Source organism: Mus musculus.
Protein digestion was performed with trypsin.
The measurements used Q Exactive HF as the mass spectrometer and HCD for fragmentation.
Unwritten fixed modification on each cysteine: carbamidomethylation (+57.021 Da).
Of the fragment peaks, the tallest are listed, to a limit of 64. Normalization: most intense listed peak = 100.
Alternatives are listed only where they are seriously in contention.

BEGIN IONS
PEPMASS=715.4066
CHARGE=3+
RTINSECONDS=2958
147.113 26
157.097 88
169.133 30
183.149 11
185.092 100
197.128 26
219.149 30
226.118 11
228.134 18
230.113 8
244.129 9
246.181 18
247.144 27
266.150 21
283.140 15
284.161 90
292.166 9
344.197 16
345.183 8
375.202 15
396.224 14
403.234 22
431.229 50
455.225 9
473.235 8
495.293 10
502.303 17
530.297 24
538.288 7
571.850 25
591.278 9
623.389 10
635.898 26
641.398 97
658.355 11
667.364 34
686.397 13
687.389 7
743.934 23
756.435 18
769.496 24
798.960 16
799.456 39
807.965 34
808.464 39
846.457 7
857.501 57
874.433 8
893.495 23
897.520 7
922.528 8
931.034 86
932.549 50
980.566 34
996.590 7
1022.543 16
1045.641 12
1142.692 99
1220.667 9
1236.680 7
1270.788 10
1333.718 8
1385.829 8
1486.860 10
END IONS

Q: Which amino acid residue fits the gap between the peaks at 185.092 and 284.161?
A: Delta = 99.069; match: valine (V) (residue mass 99.068).

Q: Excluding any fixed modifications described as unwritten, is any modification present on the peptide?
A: No, none to report.

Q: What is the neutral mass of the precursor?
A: The calculation (m/z − 1.00728) × 3 returns 2143.198 Da.

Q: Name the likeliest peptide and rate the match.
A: SPVFVQTDKPIYKPGQIVK [firm, 99%]

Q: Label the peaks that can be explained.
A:
185.09	b2
1142.69	y10
641.40	y6
284.16	b3
157.10	a2
931.03	y16^2+
857.50	y15^2+
431.23	b4
932.55	y8
808.46	y14^2+ 13C
799.46	y14-NH3^2+
807.97	y14^2+
980.57	y17^2+
169.13	PV-CO internal
219.15	VF-CO internal
247.14	VF internal
197.13	PV internal
147.11	y1
635.90	y11^2+
571.85	y10^2+
769.50	y7
530.30	b5
743.93	y13^2+
403.23	a4
266.15	b3-H2O
228.13	VQ internal
246.18	y2
502.30	a5
344.20	PVF internal
798.96	y14-H2O^2+
283.14	PGQ internal
375.20	FVQ internal
396.22	PGQI internal
686.40	y18^3+
1045.64	y9
658.36	b6
495.29	PGQIV internal
1270.79	y11
1486.86	y13
244.13	DK internal
292.17	YK internal
922.53	y16-NH3^2+
473.24	QTDK internal
230.11	QT internal
874.43	b8